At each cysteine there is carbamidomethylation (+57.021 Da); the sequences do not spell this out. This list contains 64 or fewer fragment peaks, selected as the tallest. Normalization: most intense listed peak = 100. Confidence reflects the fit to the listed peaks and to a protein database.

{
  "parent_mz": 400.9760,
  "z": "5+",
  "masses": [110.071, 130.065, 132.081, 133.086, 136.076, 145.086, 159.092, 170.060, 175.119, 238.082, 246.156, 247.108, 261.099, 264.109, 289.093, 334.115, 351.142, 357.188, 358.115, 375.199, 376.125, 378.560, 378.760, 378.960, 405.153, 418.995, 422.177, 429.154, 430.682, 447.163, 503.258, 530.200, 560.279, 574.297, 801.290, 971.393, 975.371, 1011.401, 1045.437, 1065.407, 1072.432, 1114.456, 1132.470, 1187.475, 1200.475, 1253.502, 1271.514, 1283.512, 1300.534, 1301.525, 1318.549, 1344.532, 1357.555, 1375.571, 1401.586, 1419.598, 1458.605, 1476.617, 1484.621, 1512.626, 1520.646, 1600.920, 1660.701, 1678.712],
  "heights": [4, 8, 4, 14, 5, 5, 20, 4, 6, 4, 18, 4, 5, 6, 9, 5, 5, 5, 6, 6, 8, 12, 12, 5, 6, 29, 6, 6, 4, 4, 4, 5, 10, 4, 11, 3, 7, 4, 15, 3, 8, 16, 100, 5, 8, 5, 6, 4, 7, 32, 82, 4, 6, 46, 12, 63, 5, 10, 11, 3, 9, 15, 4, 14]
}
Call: no confident match

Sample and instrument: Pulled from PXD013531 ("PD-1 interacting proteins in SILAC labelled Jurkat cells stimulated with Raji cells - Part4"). Sample origin: Homo sapiens. The sample: strain: Jurkat T cells with heavy-labelled Raji B cells; material: PD-1-OST affinity-purified complexes from cell lysate; extract: Strep-Tactin affinity purification. Proteolysis: trypsin. The peptides were measured on Orbitrap Fusion Lumos. Fragment peaks have been charge-reduced to 1+ wherever their charge could be determined.